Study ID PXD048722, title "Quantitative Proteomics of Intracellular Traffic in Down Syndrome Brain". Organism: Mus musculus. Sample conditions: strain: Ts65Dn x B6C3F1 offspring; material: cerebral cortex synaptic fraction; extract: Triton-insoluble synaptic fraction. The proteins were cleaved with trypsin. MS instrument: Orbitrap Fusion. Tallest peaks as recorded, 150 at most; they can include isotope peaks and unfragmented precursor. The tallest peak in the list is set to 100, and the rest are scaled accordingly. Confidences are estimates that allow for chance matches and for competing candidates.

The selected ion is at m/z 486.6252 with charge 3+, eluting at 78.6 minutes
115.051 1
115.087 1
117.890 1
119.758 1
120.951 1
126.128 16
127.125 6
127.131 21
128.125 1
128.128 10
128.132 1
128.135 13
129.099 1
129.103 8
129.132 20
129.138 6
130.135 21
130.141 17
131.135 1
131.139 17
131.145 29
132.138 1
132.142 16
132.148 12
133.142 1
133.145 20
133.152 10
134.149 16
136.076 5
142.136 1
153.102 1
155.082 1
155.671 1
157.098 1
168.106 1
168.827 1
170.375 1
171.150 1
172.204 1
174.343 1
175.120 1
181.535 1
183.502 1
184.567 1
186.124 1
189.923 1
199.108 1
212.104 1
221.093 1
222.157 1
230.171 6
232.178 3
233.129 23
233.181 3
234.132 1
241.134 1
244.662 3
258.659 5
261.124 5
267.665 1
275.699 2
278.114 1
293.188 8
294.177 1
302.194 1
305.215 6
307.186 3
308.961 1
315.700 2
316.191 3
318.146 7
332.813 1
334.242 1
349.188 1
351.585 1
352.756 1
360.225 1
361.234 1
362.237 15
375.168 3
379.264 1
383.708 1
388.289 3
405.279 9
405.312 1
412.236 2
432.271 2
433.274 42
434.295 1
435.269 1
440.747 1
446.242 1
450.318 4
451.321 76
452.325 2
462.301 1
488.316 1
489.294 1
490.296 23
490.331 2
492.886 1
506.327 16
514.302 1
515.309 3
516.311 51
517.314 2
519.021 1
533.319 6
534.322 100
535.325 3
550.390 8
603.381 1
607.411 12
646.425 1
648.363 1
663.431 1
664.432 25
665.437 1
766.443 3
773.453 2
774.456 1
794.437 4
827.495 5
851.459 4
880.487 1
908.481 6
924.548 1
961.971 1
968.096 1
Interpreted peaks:
- y1, 451.321
- y2, 550.390
- y2^2, 275.699
- y3, 607.411
- y4, 664.432
- y5, 827.495
- y6, 924.548
- b1, 362.237
- b2, 433.274
- b3, 534.322
- b5, 794.437
- b6, 851.459
- b7, 908.481
- y1-NH3, 434.295
- y4-H2O, 646.425
- b3-H2O, 516.311
- a1, 334.242
- a2, 405.279
- a3, 506.327
- a5, 766.443
- a7, 880.487
- int. GG, 115.051
- int. GV-CO, 129.103
- int. GV, 157.098
- int. TP, 199.108
- int. YG, 221.093
- int. PY-CO, 233.129
- int. PY, 261.124
- int. YGG, 278.114
- int. PYG, 318.146
- int. PYGG, 375.168
- imm(Y), 136.076
- whole tag, 305.215
- reporter ion, 126.128
- reporter ion, 127.125
- reporter ion, 127.131
- reporter ion, 128.125
- reporter ion, 128.128
- reporter ion, 128.132
- reporter ion, 128.135
- reporter ion, 129.132
- reporter ion, 129.138
- reporter ion, 130.135
- reporter ion, 130.141
- reporter ion, 131.135
- reporter ion, 131.139
- reporter ion, 131.145
- reporter ion, 132.138
- reporter ion, 132.142
- reporter ion, 132.148
- reporter ion, 133.142
- reporter ion, 133.145
- reporter ion, 133.152
- reporter ion, 134.149
- int. PY-CO isotope, 234.132
- y1 isotope, 452.325
- b3-H2O isotope, 517.314
- b3 isotope, 535.325
- y4 isotope, 665.437
Possible sequences:
#1 [+304.2071]-GATPYGGVK[+304.2071] 0.99
PTMs: a TMTpro tag on the N-terminus and a TMTpro tag on K9 | Elemental formula: C54[13C]14H110N12[15N]4O18 | Intensity explained: 86% | Backbone bonds with an ion: 8 of 8 | Precursor neutral mass: 1456.854 Da